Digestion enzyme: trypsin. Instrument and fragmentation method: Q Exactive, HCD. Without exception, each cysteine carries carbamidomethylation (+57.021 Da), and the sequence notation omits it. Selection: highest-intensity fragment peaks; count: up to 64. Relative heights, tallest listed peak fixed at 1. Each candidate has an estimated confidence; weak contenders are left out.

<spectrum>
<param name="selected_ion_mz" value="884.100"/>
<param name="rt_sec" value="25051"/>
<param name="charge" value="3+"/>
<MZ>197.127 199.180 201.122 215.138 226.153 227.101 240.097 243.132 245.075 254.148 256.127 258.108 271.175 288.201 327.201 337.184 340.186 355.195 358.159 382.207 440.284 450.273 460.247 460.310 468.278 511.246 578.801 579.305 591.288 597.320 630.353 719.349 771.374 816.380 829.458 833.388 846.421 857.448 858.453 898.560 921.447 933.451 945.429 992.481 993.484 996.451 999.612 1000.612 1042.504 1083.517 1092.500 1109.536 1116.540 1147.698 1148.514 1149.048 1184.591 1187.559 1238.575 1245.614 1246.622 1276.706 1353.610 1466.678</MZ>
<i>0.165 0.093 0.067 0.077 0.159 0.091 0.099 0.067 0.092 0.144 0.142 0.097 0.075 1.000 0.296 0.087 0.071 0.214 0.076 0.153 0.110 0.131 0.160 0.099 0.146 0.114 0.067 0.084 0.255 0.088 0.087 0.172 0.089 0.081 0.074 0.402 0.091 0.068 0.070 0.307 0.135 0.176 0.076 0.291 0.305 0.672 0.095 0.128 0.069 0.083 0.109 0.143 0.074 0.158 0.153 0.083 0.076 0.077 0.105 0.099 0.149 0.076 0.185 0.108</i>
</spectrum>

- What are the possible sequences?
  1. TGPVLEEGCKLIDEIYNQMGDIR (prob. 0.99)

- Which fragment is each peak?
  197.13	int. PV
215.14	int. LE-CO
243.13	int. LE
245.08	int. DE
254.15	int. GPV
256.13	b3+
271.18	y2-NH3+
288.20	y2+
327.20	a4+
337.18	b4-H2O+
355.20	b4+
358.16	int. IDE
440.28	a5+
450.27	b5-H2O+
460.25	y4+
468.28	b5+
579.31	b6-H2O+
591.29	y5+
597.32	b6+
719.35	y6+
771.37	b14++
833.39	y7+
996.45	y8+
1092.50	y9-NH3+
1109.54	y9+
1184.59	b11+
1238.58	y10+
1353.61	y11+
1466.68	y12+